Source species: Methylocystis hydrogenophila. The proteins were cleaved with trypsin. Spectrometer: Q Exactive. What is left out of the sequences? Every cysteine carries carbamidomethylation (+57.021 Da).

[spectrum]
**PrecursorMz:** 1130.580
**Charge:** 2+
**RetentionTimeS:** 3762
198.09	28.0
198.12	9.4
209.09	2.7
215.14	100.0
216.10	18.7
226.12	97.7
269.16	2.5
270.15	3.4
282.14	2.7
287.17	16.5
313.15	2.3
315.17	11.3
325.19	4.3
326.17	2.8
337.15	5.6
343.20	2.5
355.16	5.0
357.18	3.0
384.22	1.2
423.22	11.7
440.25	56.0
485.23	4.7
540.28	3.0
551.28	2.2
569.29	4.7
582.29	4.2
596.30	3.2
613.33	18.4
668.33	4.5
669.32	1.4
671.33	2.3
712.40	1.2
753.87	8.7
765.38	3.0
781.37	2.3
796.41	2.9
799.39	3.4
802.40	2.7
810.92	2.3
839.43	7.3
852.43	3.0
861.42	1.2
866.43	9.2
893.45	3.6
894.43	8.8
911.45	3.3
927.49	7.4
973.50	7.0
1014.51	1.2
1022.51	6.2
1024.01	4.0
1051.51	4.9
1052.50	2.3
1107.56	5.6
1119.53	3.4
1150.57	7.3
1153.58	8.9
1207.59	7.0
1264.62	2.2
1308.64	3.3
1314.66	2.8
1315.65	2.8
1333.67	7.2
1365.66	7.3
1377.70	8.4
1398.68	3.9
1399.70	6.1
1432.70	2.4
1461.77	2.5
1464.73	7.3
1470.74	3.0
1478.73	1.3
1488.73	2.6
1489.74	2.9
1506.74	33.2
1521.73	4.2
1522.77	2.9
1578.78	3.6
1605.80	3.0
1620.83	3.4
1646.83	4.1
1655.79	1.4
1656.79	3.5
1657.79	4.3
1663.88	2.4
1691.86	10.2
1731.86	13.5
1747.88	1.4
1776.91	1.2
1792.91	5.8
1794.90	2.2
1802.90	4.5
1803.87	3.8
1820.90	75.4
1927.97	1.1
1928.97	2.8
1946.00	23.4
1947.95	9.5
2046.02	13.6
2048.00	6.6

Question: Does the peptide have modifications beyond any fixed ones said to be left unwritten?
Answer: Negative.

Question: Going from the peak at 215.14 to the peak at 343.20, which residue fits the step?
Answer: gap=128.06; residue=glutamine (Q); residue mass=128.06

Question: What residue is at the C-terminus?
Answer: V, that is, valine.

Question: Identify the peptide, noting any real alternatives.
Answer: GSAVPTTGQKPEPDVGGLEPQPV, confident, 99%

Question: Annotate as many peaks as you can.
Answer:
215.14	y2
343.20	y3
440.25	y4
569.29	y5
796.41	y8
1107.56	y11
1333.67	y13
1461.77	y14
1646.83	y16
1747.88	y17
1946.00	y19
973.50	y19^2
216.10	b3
315.17	b4
671.33	b8
799.39	b9
927.49	b10
1153.58	b12
1365.66	b14
1464.73	b15
1521.73	b16
1578.78	b17
1691.86	b18
1820.90	b19
2046.02	b21
325.19	y3-18
326.17	y3-17
423.22	y4-17
551.28	y5-18
1315.65	y13-18
1927.97	y19-18
1928.97	y19-17
198.09	b3-18
596.30	b7-18
781.37	b9-18
1802.90	b19-18
1803.87	b19-17
1014.51	b21-18^2
287.17	a4
1792.91	a19
198.12	internal-PQ-28
226.12	internal-PQ
337.15	internal-EPQ-18
355.16	internal-EPQ
357.18	internal-PTTG
485.23	internal-PTTGQ
613.33	internal-PTTGQK

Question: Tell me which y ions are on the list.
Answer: y2, y3, y4, y5, y8, y11, y13, y14, y16, y17 and y19.

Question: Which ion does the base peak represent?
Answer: m/z 215.14 is due to y2, that is, the last 2 residues (PV), charge 1+.

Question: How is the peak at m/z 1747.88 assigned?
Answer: The peak at m/z 1747.88 belongs to y17, i.e. the last 17 residues (TGQKPEPDVGGLEPQPV), charge 1+.

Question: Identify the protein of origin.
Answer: ATP-dependent zinc metalloprotease FtsH (ftsH, A0A3G8MBA7, Methylocystis rosea), residues 616 to 638.